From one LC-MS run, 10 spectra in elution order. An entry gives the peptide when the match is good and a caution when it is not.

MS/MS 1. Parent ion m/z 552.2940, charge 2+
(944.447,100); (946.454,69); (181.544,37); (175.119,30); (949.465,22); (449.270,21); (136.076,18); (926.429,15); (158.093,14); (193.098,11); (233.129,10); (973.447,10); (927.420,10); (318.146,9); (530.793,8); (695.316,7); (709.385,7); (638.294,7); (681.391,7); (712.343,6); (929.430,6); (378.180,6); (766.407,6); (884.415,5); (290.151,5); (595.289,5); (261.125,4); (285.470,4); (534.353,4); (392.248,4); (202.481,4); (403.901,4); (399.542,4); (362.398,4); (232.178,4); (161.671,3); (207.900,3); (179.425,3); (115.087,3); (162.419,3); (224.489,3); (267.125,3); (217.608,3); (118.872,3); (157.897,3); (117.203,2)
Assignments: 175.119: y1 +R, 712.343: y6, 392.248: b1 +(tmtpro)-S, 449.270: b2 +G, 709.385: b4 +PY, 766.407: b5 +G, 158.093: y1-17, 378.180: y3-17, 638.294: y5-17, 695.316: y6-17, 681.391: a4, 318.146: internal GPY, 136.076: immonium Y
Candidates, best first:
#1 (tmtpro)-SGPYGYR (prob. 70%)

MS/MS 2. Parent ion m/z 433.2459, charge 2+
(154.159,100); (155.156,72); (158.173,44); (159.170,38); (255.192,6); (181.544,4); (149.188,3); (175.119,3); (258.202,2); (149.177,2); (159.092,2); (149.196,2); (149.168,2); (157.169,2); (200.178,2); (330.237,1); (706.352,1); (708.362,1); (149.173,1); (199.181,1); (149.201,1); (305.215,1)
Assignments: nothing assigned
Candidates, best first: unidentified

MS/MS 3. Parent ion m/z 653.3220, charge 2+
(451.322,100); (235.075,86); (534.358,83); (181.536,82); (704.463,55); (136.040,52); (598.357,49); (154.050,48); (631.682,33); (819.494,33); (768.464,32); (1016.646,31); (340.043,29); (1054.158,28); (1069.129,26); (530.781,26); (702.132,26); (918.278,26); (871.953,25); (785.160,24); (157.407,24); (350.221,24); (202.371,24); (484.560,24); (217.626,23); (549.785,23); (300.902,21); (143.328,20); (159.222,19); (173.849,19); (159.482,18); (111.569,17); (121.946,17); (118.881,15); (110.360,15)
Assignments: nothing assigned
Candidates, best first: not identified

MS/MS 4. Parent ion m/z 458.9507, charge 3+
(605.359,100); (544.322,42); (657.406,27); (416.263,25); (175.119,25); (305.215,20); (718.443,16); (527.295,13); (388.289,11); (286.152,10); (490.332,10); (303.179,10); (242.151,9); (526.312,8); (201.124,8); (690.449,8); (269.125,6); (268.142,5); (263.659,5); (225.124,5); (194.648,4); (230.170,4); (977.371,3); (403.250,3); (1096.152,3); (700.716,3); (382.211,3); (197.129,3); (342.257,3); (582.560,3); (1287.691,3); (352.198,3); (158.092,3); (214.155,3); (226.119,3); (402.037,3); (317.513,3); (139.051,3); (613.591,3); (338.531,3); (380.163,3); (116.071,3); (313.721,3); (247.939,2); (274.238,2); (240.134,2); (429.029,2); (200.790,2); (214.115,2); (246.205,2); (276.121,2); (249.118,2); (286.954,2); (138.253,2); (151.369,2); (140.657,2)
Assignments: 175.119: y1 +R, 416.263: y3 +QL, 544.322: y4 +Q, 657.406: y5 +L, 605.359: b3 +(tmtpro)-ATQ, 718.443: b4 +L, 158.092: y1-17, 526.312: y4-18, 527.295: y4-17, 690.449: a4, 214.155: internal QL-28, 242.151: internal QL, 305.215: whole tag
Candidates, best first:
#1 (tmtpro)-ATQLLQQLR (prob. 30%)

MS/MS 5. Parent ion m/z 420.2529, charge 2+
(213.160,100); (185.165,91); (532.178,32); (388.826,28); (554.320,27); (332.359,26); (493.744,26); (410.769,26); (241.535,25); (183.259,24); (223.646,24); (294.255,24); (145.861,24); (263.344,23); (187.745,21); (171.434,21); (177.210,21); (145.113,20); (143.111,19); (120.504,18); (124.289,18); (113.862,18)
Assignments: nothing assigned
Candidates, best first: no peptide assigned

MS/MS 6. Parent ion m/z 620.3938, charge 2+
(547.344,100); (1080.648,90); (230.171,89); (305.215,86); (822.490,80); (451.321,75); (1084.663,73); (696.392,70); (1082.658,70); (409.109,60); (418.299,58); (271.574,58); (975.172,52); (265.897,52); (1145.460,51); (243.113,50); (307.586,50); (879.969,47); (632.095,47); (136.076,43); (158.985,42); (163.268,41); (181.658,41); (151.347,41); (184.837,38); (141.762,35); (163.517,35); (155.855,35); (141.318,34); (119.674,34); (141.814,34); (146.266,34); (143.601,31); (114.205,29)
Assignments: nothing assigned
Candidates, best first: not identified

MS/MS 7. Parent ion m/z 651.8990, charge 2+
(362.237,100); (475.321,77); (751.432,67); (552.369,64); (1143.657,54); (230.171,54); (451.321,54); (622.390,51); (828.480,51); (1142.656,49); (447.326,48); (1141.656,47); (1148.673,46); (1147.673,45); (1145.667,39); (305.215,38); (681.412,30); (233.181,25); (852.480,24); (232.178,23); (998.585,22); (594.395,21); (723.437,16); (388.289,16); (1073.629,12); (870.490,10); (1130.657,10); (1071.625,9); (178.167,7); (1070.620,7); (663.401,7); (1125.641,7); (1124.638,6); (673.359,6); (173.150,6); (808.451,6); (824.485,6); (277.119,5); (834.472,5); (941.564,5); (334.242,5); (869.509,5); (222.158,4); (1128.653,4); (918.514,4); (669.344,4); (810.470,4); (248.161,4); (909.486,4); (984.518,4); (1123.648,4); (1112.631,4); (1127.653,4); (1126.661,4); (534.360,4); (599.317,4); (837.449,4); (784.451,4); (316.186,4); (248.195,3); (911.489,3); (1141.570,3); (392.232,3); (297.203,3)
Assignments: nothing assigned
Candidates, best first: unknown

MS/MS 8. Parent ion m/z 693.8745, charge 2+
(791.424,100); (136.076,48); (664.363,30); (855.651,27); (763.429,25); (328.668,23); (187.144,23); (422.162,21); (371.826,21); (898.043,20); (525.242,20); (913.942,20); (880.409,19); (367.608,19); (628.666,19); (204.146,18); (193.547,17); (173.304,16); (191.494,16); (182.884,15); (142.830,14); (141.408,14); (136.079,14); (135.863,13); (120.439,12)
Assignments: nothing assigned
Candidates, best first: not identified

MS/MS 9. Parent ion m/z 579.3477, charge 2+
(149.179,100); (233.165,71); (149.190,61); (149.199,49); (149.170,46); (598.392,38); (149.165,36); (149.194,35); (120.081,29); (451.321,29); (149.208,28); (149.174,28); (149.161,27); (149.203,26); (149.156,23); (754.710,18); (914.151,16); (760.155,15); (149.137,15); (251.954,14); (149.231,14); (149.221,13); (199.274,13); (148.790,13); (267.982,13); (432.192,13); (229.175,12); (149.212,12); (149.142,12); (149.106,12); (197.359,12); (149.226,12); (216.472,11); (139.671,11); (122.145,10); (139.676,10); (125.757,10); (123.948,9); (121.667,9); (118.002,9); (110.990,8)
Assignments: nothing assigned
Candidates, best first: no peptide assigned

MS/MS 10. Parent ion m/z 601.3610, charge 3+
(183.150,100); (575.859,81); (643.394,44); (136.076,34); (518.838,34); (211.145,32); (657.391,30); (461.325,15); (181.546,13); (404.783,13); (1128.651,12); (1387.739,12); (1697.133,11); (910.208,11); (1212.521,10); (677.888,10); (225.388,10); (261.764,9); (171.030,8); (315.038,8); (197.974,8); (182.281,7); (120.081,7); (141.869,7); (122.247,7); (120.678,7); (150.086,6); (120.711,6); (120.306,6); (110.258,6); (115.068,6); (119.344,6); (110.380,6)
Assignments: 404.783: b2^2 +(tmtpro)-AK(tmtpro), 461.325: b3^2 +I, 518.838: b4^2 +D, 575.859: b5^2 +N, 657.391: b6^2 +Y, 120.081: immonium F, 136.076: immonium Y
Candidates, best first:
#1 (tmtpro)-AK(tmtpro)IDNYIPIF (prob. 65%)

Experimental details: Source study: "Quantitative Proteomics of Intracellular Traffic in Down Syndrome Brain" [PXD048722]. Sample: Mus musculus. Digestion: trypsin. The mass spectrometer was Orbitrap Fusion.